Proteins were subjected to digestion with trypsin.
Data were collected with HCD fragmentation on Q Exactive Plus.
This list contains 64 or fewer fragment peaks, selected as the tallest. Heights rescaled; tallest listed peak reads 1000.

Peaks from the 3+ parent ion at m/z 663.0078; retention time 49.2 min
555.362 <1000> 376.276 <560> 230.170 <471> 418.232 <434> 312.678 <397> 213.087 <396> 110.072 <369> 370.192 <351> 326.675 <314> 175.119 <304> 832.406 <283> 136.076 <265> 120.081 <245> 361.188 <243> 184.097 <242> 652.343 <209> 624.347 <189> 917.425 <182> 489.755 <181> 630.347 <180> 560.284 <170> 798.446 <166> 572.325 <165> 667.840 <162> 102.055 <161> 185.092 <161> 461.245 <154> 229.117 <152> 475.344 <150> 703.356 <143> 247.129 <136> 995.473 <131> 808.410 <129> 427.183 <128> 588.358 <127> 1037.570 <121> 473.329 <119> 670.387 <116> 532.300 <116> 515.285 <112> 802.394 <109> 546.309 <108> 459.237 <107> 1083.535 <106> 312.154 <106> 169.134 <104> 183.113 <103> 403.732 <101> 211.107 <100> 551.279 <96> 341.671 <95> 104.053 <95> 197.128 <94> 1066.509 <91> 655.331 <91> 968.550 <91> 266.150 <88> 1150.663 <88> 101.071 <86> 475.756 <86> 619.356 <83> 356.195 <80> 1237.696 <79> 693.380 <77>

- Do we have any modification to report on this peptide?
  Yes, list a TMT 6/10/11-plex tag on the N-terminus and phosphorylation on S7.

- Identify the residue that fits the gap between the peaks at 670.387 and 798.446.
  For a gap of 128.059, the match is glutamine (Q), with residue mass 128.059.

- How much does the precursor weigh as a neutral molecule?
  First m/z − 1.00728, then × 3: 1986.002 Da.

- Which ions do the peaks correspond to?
  555.36 -> y5 | 230.17 -> whole tag | 418.23 -> b2 | 213.09 -> int(DP) | 110.07 -> imm(H) | 370.19 -> b5^2 | 326.68 -> b4^2 | 175.12 -> y1 | 361.19 -> b5-H2O^2 | 652.34 -> b4 | 624.35 -> a4 | 489.76 -> b8-H3PO4^2 | 630.35 -> precursor-H3PO4^3 | 798.45 -> y7 | 667.84 -> b11-H3PO4^2 | 185.09 -> int(DP-CO) | 461.25 -> b7-H3PO4^2 | 1037.57 -> y10-H3PO4 | 670.39 -> y6 | 515.29 -> b3 | 312.15 -> int(DPV) | 169.13 -> int(PV-CO) | 104.05 -> imm(M) | 197.13 -> int(PV) | 968.55 -> y9 | 1150.66 -> y11-H3PO4 | 101.07 -> imm(Q) | 1237.70 -> y12-H3PO4

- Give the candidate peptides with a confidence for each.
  {"[+229.1629]-GMPHSLS[+79.9663]GLQDPVIAR": "probable"}

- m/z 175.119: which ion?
  m/z 175.119 is assigned as y1, that is, the last residue (R), charge 1+.

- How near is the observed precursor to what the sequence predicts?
  The calculated value is m/z 663.0060, and the resulting error is +2.8 ppm.

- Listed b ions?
  b2, b3, b4 and b5.